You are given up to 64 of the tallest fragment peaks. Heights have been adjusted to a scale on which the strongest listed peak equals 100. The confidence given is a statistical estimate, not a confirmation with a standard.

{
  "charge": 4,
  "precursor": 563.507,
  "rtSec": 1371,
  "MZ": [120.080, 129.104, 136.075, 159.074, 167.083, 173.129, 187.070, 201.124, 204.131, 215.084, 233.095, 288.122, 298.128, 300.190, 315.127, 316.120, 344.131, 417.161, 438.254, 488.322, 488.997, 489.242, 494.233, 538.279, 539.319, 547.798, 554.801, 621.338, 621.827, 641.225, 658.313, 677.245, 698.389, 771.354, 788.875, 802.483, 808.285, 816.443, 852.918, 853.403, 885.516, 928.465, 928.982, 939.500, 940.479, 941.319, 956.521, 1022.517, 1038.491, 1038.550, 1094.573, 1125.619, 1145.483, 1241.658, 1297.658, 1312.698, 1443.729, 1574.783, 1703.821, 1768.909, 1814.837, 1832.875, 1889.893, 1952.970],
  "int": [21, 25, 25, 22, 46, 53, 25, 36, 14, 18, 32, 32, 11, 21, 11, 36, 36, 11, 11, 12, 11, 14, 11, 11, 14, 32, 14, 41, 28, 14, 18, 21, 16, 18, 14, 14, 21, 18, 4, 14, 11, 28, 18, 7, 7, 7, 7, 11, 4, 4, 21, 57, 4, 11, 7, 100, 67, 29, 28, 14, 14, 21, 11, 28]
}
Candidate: EMTGEEMMAFYEKDKNLGK
Assignment confidence: near certain
Modified residues: none
Backbone bonds with an ion: 10 of 18
Observed mass: 2249.999 Da
Residues whose order the peaks leave open: E1-T3, Y11-E12, K13-L17, G18-K19
Peak identities: 204.131 y2 | 802.483 y7 | 1094.573 y9 | 547.798 y9 2+ | 1241.658 y10 | 621.338 y10 2+ | 1312.698 y11 | 1443.729 y12 | 1574.783 y13 | 1703.821 y14 | 1832.875 y15 | 1889.893 y16 | 677.245 b6 | 808.285 b7 | 129.104 y1-H2O | 300.190 y3-NH3 | 1814.837 y15-H2O | 344.131 b3-H2O | 233.095 a2 | 187.070 int(GE) | 288.122 int(TGE) | 417.161 int(TGEE) | 120.080 immonium F | 136.075 immonium Y

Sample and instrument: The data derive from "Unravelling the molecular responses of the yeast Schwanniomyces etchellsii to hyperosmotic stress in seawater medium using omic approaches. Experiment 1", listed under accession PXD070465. Proteins were proteolysed with trypsin. Spectrometer: TripleTOF 6600+.